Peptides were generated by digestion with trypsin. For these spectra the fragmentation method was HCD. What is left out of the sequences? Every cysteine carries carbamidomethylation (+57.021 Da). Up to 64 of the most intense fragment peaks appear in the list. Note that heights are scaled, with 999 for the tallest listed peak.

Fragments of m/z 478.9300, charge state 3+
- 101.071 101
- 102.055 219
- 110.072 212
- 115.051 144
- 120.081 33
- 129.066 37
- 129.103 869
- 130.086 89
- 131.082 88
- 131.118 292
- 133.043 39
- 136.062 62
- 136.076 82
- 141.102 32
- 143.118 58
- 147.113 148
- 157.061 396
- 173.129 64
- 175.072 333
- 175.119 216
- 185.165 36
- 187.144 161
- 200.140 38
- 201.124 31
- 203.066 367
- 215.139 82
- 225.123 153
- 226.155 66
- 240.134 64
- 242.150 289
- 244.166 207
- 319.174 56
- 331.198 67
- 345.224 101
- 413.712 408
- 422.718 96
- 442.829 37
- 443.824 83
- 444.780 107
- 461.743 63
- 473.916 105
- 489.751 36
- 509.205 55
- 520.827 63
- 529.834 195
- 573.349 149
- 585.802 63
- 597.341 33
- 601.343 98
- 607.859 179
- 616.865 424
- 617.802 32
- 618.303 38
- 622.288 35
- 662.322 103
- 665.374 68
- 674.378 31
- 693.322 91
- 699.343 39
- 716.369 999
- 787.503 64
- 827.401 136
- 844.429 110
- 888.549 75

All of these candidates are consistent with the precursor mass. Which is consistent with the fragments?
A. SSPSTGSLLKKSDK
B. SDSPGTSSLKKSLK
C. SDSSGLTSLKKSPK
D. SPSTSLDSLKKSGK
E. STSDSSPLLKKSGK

C, sequence SDSSGLTSLKKSPK. Totals of matched b and y ions: 3 for A, 5 for B, 11 for C, 2 for D and 2 for E.

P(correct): 0.99
Assigned peaks: 147.113 y1; 244.166 y2; 331.198 y3; 787.503 y7; 888.549 y8; 444.780 y8^2; 529.834 y10^2; 573.349 y11^2; 616.865 y12^2; 674.378 y13^2; 203.066 b2; 129.103 y1-18; 130.086 y1-17; 226.155 y2-18; 520.827 y10-18^2; 607.859 y12-18^2; 665.374 y13-18^2; 175.072 a2